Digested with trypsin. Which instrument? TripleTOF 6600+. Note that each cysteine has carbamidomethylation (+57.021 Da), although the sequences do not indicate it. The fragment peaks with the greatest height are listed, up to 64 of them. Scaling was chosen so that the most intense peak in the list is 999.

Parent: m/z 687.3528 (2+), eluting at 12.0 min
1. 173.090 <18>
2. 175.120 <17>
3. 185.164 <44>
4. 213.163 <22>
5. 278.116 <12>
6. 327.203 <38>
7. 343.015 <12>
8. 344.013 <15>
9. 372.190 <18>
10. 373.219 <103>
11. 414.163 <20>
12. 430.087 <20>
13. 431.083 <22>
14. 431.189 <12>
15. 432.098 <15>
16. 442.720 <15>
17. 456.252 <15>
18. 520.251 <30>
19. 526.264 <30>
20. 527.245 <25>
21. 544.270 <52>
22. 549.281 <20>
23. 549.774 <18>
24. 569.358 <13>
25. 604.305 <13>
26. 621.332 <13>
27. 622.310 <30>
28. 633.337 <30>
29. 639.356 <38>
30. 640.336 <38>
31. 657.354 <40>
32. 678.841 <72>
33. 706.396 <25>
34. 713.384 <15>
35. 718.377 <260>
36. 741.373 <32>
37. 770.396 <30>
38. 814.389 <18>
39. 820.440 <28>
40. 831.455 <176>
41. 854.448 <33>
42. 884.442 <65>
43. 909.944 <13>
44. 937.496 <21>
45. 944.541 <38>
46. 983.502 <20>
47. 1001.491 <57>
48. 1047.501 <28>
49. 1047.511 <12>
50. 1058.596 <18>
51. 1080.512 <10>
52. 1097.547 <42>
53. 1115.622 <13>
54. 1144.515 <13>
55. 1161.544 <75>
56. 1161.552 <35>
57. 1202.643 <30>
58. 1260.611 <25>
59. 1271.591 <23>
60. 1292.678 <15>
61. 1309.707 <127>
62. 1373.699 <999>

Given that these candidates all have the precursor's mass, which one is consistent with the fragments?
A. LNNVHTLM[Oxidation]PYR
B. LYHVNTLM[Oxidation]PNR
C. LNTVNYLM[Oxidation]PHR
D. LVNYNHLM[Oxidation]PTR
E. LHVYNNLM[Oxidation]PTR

Answer D: LVNYNHLM[Oxidation]PTR. How many b and y ions match? 2 for A, 4 for B, 2 for C, 17 for D and 9 for E.

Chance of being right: 95%
Ions assigned:
y(1)+ 175.120
a(2)+ 185.164
b(2)+ 213.163
b(3)+ 327.203
y(3)+ 373.219
y(7)++ 442.720
y(4)-CH4SO+ 456.252
y(4)+ 520.251
b(9)++ 549.774
b(5)+ 604.305
y(5)+ 633.337
prec-NH3++ 678.841
y(6)-CH4SO+ 706.396
b(6)+ 741.373
y(6)+ 770.396
y(7)-CH4SO+ 820.440
b(7)+ 854.448
y(7)+ 884.442
y(8)-CH4SO+ 983.502
b(8)+ 1001.491
y(8)+ 1047.501
b(9)-H2O+ 1080.512
y(9)-CH4SO+ 1097.547
y(9)-NH3+ 1144.515
y(9)+ 1161.544
y(10)+ 1260.611
prec+ 1373.699